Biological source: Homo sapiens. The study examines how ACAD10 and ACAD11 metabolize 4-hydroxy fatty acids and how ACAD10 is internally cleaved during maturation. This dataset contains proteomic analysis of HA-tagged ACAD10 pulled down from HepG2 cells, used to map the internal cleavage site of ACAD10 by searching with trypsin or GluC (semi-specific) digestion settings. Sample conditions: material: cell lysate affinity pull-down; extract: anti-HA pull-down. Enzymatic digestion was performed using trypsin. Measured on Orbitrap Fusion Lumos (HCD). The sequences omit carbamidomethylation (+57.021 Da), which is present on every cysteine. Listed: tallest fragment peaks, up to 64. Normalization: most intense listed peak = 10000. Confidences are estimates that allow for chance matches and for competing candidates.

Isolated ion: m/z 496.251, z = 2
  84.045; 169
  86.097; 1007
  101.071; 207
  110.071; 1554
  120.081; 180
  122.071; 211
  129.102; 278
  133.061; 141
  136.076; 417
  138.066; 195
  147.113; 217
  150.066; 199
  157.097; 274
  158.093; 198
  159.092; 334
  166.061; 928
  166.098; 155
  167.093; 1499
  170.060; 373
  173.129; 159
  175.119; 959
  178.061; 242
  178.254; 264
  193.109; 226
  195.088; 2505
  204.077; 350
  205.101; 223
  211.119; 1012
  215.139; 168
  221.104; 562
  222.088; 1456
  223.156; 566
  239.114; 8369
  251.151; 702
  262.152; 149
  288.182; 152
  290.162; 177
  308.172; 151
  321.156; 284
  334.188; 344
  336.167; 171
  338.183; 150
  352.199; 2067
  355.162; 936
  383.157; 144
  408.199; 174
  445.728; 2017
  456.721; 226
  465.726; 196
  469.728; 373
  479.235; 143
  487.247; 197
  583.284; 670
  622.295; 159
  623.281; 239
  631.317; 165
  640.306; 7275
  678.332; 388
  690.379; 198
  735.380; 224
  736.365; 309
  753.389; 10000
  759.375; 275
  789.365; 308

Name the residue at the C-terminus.
R = arginine.

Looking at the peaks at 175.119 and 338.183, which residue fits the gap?
The step is 163.064; tyrosine (Y) has residue mass 163.063 and matches it.

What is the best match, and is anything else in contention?
THLGGSTYR (confident, 99%)

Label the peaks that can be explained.
imm L/I 86.097; imm H 110.071; imm Y 136.076; y1-NH3 158.093; y1 175.119; a2 211.119; b2-H2O 221.104; HL-CO internal 223.156; b2 239.114; HL internal 251.151; HLG internal 308.172; y2-NH3 321.156; b3-H2O 334.188; y2 338.183; b3 352.199; y8^2 445.728; precursor-H2O^2 487.247; y5 583.284; y6-H2O 622.295; y6-NH3 623.281; y6 640.306; y7-H2O 735.380; y7-NH3 736.365; y7 753.389

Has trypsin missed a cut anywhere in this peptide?
No missed sites.

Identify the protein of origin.
Acyl-CoA dehydrogenase family member 10 (ACAD10, Q6JQN1), residues 35 to 43.

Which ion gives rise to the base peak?
Ion y7 is the peak at m/z 753.389: the last 7 residues (LGGSTYR), charge 1+.

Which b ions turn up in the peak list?
b2 and b3.